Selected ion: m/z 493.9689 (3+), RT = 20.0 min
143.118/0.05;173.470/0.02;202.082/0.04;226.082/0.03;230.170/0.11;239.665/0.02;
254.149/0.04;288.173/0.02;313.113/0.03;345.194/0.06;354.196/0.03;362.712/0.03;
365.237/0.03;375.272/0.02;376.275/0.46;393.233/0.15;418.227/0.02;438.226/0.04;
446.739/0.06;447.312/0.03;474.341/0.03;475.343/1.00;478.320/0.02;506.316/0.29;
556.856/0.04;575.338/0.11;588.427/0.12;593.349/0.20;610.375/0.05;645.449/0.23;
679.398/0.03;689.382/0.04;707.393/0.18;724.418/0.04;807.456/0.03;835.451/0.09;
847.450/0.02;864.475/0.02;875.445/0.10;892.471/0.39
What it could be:
1. (tmt)-YLSNQGIVK(tmt) - 99%
Theoretical neutral mass: 1478.8863 Da
Precursor mass error: -0.9 ppm
Explained intensity: 84%
Bonds covered: 8 of 8
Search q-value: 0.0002
From protein: Phosphatidate cytidylyltransferase (CTHT_0064720, G0SG19)
Organism: Chaetomium thermophilum
Measured neutral mass: 1478.885 Da
Residues whose order the peaks leave open: none
Ions assigned: 202.082 = int. SN; 230.170 = whole tag; 365.237 = a(1); 376.275 = y(1); 393.233 = b(1); 475.343 = y(2); 478.320 = a(2); 506.316 = b(2); 575.338 = b(3)-H2O; 588.427 = y(3); 593.349 = b(3); 645.449 = y(4); 679.398 = a(4); 689.382 = b(4)-H2O; 707.393 = b(4); 807.456 = a(5); 835.451 = b(5); 864.475 = a(6); 875.445 = b(6)-NH3; 892.471 = b(6)

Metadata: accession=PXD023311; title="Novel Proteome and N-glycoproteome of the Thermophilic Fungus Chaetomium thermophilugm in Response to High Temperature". The biological material was derived from Thermochaetoides thermophila. Experimental condition: strain: CGMCC 3.17990; material: mycelium; medium: CCM medium; time: 3 days growth; temperature: 30, 50 and 55 °C mixed in one TMT set; fraction: 3. Proteolysis: trypsin. Instrument used: Q Exactive Plus. Fragmentation used: HCD.